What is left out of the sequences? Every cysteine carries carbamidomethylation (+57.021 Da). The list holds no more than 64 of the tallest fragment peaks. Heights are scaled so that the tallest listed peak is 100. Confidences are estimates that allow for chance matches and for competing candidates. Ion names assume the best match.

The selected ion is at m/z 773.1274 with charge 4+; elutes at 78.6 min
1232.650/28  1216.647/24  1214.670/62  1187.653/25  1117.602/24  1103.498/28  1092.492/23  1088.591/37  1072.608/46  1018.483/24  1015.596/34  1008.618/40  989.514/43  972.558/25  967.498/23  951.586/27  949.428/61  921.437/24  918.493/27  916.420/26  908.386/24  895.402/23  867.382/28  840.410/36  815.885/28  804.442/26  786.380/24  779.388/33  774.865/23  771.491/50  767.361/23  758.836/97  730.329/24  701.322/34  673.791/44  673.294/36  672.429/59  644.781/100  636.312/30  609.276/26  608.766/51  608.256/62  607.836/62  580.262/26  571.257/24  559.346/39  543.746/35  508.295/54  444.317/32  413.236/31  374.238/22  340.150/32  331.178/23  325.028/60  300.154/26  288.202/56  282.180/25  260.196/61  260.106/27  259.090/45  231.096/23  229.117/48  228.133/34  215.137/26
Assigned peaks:
  644.781 b11++
  758.836 b13++
  260.196 y2
  672.429 y6
  508.295 y9++
  771.491 y7
  1072.608 y10
  559.346 y5
  673.294 b17+++
  701.322 b12++
  1015.596 y9
  444.317 y4
  413.236 internal LDAL
  636.312 b6
  1232.650 y11
  951.586 y9-CH4SO
  300.154 internal LDA
  580.262 b10++
  571.257 b10-H2O++
  767.361 b7
  895.402 b8
Sequence: TGDKPHMQTYEIDLNNCGPM(ox)VLDALIK, 99%
Modifications: oxidation on M20
Theoretical neutral mass: 3088.4668 Da
Mass error: +4.4 ppm
Explained intensity: 37%
Bonds covered: 15 of 26
Precursor neutral mass: 3088.480 Da
Order taken from the database: T1-H6, T9-Y10, L14-N16, P19-M20, A24-L25, I26-K27

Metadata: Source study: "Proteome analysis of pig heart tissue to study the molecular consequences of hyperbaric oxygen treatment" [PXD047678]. Species: Sus scrofa domesticus. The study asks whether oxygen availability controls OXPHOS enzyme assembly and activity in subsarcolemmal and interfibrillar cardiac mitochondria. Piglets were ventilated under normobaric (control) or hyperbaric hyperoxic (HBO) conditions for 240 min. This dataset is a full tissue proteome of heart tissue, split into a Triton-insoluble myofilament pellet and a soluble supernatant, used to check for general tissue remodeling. Experimental condition: material: heart tissue (left ventricle); treatment: control (normobaric ventilation); extract: Triton X-100 insoluble pellet (myofilaments). enzyme=trypsin. The measurements used Q Exactive as the mass spectrometer and HCD for fragmentation.